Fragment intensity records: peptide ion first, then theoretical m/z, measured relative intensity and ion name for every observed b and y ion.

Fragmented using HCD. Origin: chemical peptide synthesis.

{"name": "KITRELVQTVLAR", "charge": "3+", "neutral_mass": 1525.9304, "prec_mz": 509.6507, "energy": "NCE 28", "peaks": [[699.925,100,"y12(2+)"],[643.383,97,"y11(2+)"],[559.356,74,"y5"],[687.415,48,"y6"],[359.240,37,"y3"],[420.769,37,"b7(2+)"],[484.798,34,"b8(2+)"],[458.309,30,"y4"],[840.530,17,"b7"],[535.322,15,"b9(2+)"],[371.235,13,"b6(2+)"],[246.156,10,"y2"],[175.119,8,"y1"],[584.856,8,"b10(2+)"],[741.462,7,"b6"],[344.211,7,"y6(2+)"],[786.483,6,"y7"],[242.186,3,"b2"],[280.182,3,"y5(2+)"],[592.859,3,"y10(2+)"],[968.589,3,"b8"],[641.398,3,"b11(2+)"],[229.658,2,"y4(2+)"],[393.745,2,"y7(2+)"],[628.378,2,"b5"]]}

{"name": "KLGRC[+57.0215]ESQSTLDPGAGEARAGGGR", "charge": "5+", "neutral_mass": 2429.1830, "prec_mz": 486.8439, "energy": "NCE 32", "peaks": [[528.271,100,"y12(2+)"],[479.744,87,"y11(2+)"],[352.516,54,"y12(3+)"],[480.240,49,"b8(2+)"],[415.715,28,"y9(2+)"],[451.234,27,"y10(2+)"],[322.683,19,"y7(2+)"],[688.335,18,"b12(2+)"],[574.280,16,"b10(2+)"],[416.211,13,"b7(2+)"],[523.756,9,"b9(2+)"],[585.784,5,"y13(2+)"],[175.119,5,"y1"],[417.220,5,"y5"],[630.822,5,"b11(2+)"],[387.204,4,"y8(2+)"],[346.183,2,"y4"],[390.859,1,"y13(3+)"],[744.382,1,"b6"],[765.372,1,"b14(2+)"],[289.162,1,"y3"],[242.186,1,"b2"],[642.326,1,"y14(2+)"],[553.270,1,"b16(3+)"],[534.263,1,"b15(3+)"],[959.473,1,"b8"],[372.695,1,"b6(2+)"],[459.226,1,"b12(3+)"],[644.359,1,"y7"],[605.958,1,"y19(3+)"],[232.140,1,"y2"],[1046.505,1,"b9"],[320.165,1,"y11(3+)"],[299.208,1,"b3"],[301.158,1,"y10(3+)"],[287.164,1,"y6(2+)"]]}

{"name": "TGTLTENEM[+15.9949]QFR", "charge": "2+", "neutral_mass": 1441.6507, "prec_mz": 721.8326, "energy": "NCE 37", "peaks": [[260.124,100,"b3"],[159.076,63,"b2"],[1070.457,45,"y8"],[175.119,38,"y1"],[840.367,33,"y6"],[969.409,28,"y7"],[322.187,27,"y2"],[450.246,25,"y3"],[597.281,19,"y4"],[726.324,14,"y5"],[1183.541,7,"y9"],[373.208,6,"b4"],[474.256,2,"b5"],[535.732,1,"y8(2+)"],[1284.589,1,"y10"],[420.687,1,"y6(2+)"],[846.384,1,"b8"],[592.274,1,"y9(2+)"]]}